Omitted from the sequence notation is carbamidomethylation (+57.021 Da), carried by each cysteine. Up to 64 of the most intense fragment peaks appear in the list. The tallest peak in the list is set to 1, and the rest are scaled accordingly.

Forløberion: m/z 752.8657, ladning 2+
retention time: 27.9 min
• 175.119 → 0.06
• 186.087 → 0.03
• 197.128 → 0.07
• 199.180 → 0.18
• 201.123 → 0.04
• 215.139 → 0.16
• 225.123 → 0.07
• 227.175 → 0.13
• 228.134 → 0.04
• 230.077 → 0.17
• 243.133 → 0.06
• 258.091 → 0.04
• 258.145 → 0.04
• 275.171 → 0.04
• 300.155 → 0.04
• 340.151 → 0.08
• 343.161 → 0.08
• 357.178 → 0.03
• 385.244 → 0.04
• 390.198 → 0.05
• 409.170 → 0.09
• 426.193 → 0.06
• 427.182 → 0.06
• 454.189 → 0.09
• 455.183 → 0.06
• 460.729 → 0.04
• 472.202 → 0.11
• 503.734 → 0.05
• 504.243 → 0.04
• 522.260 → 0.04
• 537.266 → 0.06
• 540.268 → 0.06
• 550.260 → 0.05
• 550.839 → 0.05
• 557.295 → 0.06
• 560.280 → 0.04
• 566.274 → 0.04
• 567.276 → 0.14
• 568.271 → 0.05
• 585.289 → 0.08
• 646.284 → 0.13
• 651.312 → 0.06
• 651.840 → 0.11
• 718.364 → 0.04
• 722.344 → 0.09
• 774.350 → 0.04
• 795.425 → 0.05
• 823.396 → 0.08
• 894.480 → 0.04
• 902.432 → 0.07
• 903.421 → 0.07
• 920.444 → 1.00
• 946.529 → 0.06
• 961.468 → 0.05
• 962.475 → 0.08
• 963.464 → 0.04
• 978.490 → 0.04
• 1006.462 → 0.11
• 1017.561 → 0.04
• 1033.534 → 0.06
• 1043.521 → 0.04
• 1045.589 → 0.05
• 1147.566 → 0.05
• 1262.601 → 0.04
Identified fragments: 920.444 is y_8, 230.077 is int DN, 215.139 is a_2, 567.276 is b_5-H2O, 646.284 is int PTANFD, 472.202 is b_4, 454.189 is b_4-H2O, 722.344 is y_6, 585.289 is b_5, 340.151 is b_3-H2O, 343.161 is int LDN, 823.396 is y_7, 225.123 is b_2-H2O, 903.421 is y_8-NH3, 902.432 is y_8-H2O, 243.133 is b_2, 651.312 is y_5, 557.295 is a_5, 1033.534 is y_9, 537.266 is y_4, 455.183 is b_4-NH3, 568.271 is b_5-NH3, 1147.566 is y_10, 390.198 is y_3, 275.171 is y_2, 460.729 is y_8++, 228.134 is int NL, 258.145 is y_2-NH3, 1262.601 is y_11, 186.087 is int AN
Rank 1: ELDNLPTANFDQK [confident]
Modifications: none; Calculated mass: 1503.7205 Da; Stretches of unproven order: E1-L2, Q12-K13

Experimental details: The sample material stems from Nicotiana benthamiana. The sample: material: leaf; treatment: biotin labelling; time: 2 h; extract: streptavidin enrichment of biotinylated proteins. The proteins underwent trypsin digestion. Mass spectrometer Q Exactive, fragmentation HCD.